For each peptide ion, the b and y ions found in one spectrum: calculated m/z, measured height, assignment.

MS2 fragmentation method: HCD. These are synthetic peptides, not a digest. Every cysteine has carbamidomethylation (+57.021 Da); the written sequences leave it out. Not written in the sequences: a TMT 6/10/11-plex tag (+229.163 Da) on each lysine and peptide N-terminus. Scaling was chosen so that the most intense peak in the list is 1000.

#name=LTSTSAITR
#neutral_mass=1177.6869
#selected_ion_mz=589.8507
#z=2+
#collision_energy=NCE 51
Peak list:
175.12 1000 = y1
276.17 120 = y2
343.25 410 = b1
389.25 30 = y3
444.30 270 = b2
460.29 40 = y4
531.33 260 = b3
547.32 60 = y5
632.38 290 = b4
648.37 40 = y6
719.41 350 = b5
735.40 40 = y7
790.45 70 = b6
836.45 40 = y8

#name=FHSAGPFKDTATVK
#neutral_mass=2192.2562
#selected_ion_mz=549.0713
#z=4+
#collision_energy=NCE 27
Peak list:
238.18 70 = y2^2+
257.65 380 = b2^2+
288.70 120 = y3^2+
301.17 810 = b3^2+
324.22 20 = y4^2+
336.69 630 = b4^2+
365.20 910 = b5^2+
376.28 1000 = y1
377.24 60 = b1
413.72 70 = b6^2+
444.26 360 = b8^3+
475.34 640 = y2
482.60 670 = b9^3+
487.26 120 = b7^2+
488.97 700 = y9^3+
507.97 330 = y10^3+
514.30 370 = b2
516.29 620 = b10^3+
531.65 60 = y11^3+
539.96 760 = b11^3+
560.66 80 = y12^3+
573.65 330 = b12^3+
576.39 860 = y3
601.33 140 = b3
606.35 10 = y13^3+
606.67 50 = b13^3+
610.88 260 = y7^2+
647.43 370 = y4
665.89 40 = b8^2+
672.37 210 = b4
684.42 180 = y8^2+
723.40 70 = b9^2+
729.39 270 = b5
732.94 440 = y9^2+
748.48 110 = y5
761.46 780 = y10^2+
773.92 60 = b10^2+
796.97 220 = y11^2+
809.44 140 = b11^2+
840.49 60 = y12^2+
859.97 40 = b12^2+
863.50 80 = y6

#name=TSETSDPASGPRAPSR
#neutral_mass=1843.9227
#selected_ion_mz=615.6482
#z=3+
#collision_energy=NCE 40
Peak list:
175.12 110 = y1
331.22 50 = b1
359.20 40 = y3
370.71 20 = y7^2+
414.23 20 = y8^2+
418.25 30 = b2
430.24 40 = y4
449.75 10 = y9^2+
498.27 1000 = y10^2+
547.29 90 = b3
648.34 40 = b4
649.83 10 = y13^2+
735.37 40 = b5
757.86 10 = y15^2+
835.91 20 = b15^2+
850.40 440 = b6
995.54 30 = y10

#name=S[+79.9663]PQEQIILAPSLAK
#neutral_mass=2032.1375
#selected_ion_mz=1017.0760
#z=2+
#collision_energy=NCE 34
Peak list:
376.28 620 = y1
397.17 580 = b1
447.31 220 = y2
494.22 30 = b2
560.40 90 = y3
622.28 60 = b3
647.43 40 = y4
744.48 1000 = y5
751.32 120 = b4
815.52 460 = y6
879.38 130 = b5
928.60 300 = y7
992.47 150 = b6
1041.69 270 = y8
1105.55 120 = b7
1154.77 80 = y9
1218.63 80 = b8
1282.83 50 = y10
1289.67 90 = b9
1411.87 40 = y11
1636.98 100 = y13

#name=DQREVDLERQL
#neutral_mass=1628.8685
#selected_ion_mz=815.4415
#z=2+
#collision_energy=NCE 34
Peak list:
260.16 40 = y2
345.20 410 = b1
416.26 140 = y3
486.75 160 = b6^2+
545.30 150 = y4
607.81 100 = b8^2+
643.35 1000 = y10^2+
658.39 590 = y5
685.86 230 = b9^2+
749.89 120 = b10^2+
758.40 60 = b4
872.48 50 = y7
972.49 350 = b6
1001.53 60 = y8
1214.62 70 = b8

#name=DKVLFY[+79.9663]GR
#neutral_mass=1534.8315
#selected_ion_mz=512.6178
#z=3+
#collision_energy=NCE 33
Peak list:
175.12 300 = y1
232.14 40 = y2
345.20 380 = b1
351.73 450 = b2^2+
401.27 630 = b3^2+
457.81 800 = b4^2+
475.17 140 = y3
531.34 1000 = b5^2+
596.33 730 = y7^2+
622.24 290 = y4
652.86 500 = b6^2+
681.37 740 = b7^2+
735.32 340 = y5
801.52 30 = b3
834.39 160 = y6

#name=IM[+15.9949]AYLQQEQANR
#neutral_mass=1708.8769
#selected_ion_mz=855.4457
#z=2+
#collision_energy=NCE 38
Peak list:
175.12 580 = y1
289.16 100 = y2
343.25 1000 = b1
360.20 130 = y3
488.26 470 = y4
490.29 150 = b2
561.33 120 = b3
617.30 110 = y5
724.39 180 = b4
745.36 130 = y6
837.47 170 = b5
873.42 200 = y7
965.53 100 = b6
986.50 230 = y8
1093.59 20 = b7
1149.56 210 = y9
1220.60 270 = y10
1222.63 30 = b8
1367.64 30 = y11